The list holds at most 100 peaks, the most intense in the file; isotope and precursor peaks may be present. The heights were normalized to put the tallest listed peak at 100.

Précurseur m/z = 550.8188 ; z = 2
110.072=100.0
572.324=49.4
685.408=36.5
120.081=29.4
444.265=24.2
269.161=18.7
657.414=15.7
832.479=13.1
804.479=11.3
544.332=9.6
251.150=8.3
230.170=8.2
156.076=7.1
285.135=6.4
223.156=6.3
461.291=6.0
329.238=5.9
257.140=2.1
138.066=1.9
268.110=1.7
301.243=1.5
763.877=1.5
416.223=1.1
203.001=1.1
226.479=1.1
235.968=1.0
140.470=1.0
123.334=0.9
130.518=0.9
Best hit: [TMT6plex]-VDQLFHL
Reliability: 95%
Modified residues: a TMT 6/10/11-plex tag on the N-terminus; Theoretical neutral mass: 1099.6229 Da; Intensity explained: 91%; Cleavages seen: 5 of 6; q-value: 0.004; Protein: Non-receptor tyrosine-protein kinase TNK1 (TNK1, Q13470); Position in protein: 630-636; Taxon: Homo sapiens; Measured neutral mass: 1099.623 Da; Residues the ladder does not order: H6-L7
Fragment ions: immonium H (110.072) | immonium F (120.081) | tag ion (230.170) | y2-H2O (251.150) | int FH-CO (257.140) | y2 (269.161) | int FH (285.135) | a1 (301.243) | b1 (329.238) | b2 (444.265) | a3 (544.332) | b3 (572.324) | a4 (657.414) | b4 (685.408) | a5 (804.479) | b5 (832.479)

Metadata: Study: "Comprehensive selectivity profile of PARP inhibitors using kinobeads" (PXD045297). The specimen is from Homo sapiens. Sample conditions: material: lysate mix of HEK293, K-562, HepG2 cells and placenta; method: kinobeads pull-down, TMT labelled. The proteins had been digested by trypsin.